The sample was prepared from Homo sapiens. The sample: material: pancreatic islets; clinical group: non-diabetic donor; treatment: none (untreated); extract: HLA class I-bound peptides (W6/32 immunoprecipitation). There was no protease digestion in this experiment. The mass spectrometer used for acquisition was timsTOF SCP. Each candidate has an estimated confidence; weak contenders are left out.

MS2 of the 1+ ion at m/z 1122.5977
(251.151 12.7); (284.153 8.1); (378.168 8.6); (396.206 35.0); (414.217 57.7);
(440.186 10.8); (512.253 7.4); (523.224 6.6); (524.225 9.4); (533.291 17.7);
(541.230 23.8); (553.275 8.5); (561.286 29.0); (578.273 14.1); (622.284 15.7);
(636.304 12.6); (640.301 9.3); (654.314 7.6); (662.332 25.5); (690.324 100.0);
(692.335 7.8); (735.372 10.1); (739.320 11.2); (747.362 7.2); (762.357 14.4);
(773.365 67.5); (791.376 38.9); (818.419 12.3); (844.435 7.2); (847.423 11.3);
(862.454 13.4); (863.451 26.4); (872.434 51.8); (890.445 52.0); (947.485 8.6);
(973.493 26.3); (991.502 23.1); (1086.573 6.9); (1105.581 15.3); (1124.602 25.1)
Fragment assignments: 872.434 is y7, 251.151 is b2, 414.217 is b3, 561.286 is b4, 690.324 is b5, 791.376 is b6, 890.445 is b7, 991.502 is b8, 773.365 is b6-H2O, 973.493 is b8-H2O, 533.291 is a4, 662.332 is a5, 862.454 is a7, 1105.581 is parent-NH3, 378.168 is internal-FET, 440.186 is internal-YFE, 541.230 is internal-YFET, 553.275 is internal-LYFE
Leading candidate: HLYFETVTI (confident)
Theoretical neutral mass: 1121.5757 Da
Observed mass: 1121.590 Da